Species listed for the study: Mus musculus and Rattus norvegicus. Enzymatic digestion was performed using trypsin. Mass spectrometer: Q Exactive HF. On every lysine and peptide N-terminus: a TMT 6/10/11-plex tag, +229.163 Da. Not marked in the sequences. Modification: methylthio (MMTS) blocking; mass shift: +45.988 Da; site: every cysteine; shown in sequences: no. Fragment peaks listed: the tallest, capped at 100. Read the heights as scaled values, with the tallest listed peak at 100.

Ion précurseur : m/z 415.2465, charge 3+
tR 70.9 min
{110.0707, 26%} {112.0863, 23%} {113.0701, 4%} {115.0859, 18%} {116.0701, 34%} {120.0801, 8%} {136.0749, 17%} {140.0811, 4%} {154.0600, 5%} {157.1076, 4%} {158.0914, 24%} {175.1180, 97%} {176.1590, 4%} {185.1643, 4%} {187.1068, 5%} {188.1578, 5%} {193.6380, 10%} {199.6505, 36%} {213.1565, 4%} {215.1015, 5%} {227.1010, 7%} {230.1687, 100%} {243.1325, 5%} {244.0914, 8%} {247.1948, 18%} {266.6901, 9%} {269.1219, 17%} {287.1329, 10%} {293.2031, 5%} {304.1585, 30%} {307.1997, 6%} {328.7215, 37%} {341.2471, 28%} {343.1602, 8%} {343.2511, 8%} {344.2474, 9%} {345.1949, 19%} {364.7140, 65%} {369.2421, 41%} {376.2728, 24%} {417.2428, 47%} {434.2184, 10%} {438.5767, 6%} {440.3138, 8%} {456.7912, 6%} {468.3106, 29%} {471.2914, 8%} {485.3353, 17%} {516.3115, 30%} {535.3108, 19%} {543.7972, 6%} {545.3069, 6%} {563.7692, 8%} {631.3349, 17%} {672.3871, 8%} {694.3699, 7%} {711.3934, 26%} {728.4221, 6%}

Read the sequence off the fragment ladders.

With a charge of 3+, the precursor at m/z 415.2465 amounts to 1242.718 Da as a neutral molecule.

y ions read from the C-terminal end; the starting point is water plus a proton (19.018):
y1 175.1180: +156.1002 = R
y2 304.1585: +129.0405 = E
y3 417.2428: +113.0843 = L/I
y4 516.3115: +99.0687 = V
y5 631.3349: +115.0234 = D
Beyond the last y ion, up to the whole peptide (MH+): 612.39 = residues not identified by this step

b ions read from the N-terminal end; the starting point is a proton (1.007):
b2 485.3353: +484.3280 = a gap consistent with R + V, after taking off the terminal +229.16
b4 728.4221: +243.0868 = a gap consistent with D + Q, or E + N, or G + W

Given the precursor mass, the b ion at 485.3353 and the y ion at 631.3349 break bonds that are 128.06 apart: Q

Sequence with mass gaps: <gap 484.3280>QDVLER. Leu and Ile weigh the same, so both are written L.

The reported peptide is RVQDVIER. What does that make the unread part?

484.3280 Da is (+229.16)-RV, whose residues add up to 484.332.
Whole peptide: calculated 1242.725 Da, measured 1242.718.

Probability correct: 99%
Fragment ions: 230.1687 -> whole tag; 175.1180 -> y1; 364.7140 -> b4++; 417.2428 -> y3; 516.3115 -> y4; 304.1585 -> y2; 468.3106 -> b2-NH3; 711.3934 -> b4-NH3; 158.0914 -> y1-NH3; 112.0863 -> immonium R-NH3; 535.3108 -> b7++; 631.3349 -> y5; 485.3353 -> b2; 287.1329 -> y2-NH3; 193.6380 -> b1++; 244.0914 -> internal QD; 343.1602 -> internal VQD; 307.1997 -> b3++; 728.4221 -> b4; 243.1325 -> internal IE; 215.1015 -> internal DV; 187.1068 -> internal DV-CO; 185.1643 -> internal VI-CO; 213.1565 -> internal VI; 157.1076 -> y1-H2O